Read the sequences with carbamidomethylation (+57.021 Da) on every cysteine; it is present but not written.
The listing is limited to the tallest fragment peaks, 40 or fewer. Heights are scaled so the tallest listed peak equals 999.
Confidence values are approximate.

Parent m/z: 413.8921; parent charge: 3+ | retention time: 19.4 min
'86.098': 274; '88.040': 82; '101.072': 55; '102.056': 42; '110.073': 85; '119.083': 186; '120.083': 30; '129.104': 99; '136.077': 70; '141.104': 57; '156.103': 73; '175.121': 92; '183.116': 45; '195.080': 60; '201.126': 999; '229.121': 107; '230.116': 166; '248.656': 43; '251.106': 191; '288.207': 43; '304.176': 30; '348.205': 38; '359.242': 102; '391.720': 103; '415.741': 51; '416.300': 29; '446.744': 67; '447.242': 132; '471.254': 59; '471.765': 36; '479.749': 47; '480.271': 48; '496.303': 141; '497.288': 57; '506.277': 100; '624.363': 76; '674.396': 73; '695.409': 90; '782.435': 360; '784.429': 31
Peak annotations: 175.121 (y1), 288.207 (y2), 359.242 (y3), 496.303 (y4), 248.656 (y4^2), 624.363 (y5), 695.409 (y6), 348.205 (y6^2), 782.435 (y7), 391.720 (y7^2), 506.277 (y9^2), 229.121 (b2), 304.176 (y5-NH3^2), 446.744 (y8-H2O^2), 447.242 (y8-NH3^2), 88.040 (a1), 201.126 (a2), 230.116 (int. TQ), 86.098 (immonium L/I), 101.072 (immonium Q), 110.073 (immonium H)
Peptide candidates: {"DITQSAQHALR": "very high"}
PTMs: none
Mass error: +14.3 ppm
Explained intensity: 71%
From protein: Interleukin enhancer-binding factor 3 (ILF3, Q12906)
Cleavage: one end was not made by the enzyme
Residues whose order the peaks leave open: D1-I2, T3-Q4

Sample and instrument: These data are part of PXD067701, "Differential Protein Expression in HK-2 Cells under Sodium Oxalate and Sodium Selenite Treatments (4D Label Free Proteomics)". Species of origin: Homo sapiens. Experimental condition: strain: HK-2; material: cells; treatment: sodium oxalate. Proteolytic enzyme: trypsin. Mass spectrometer Q Exactive, fragmentation HCD.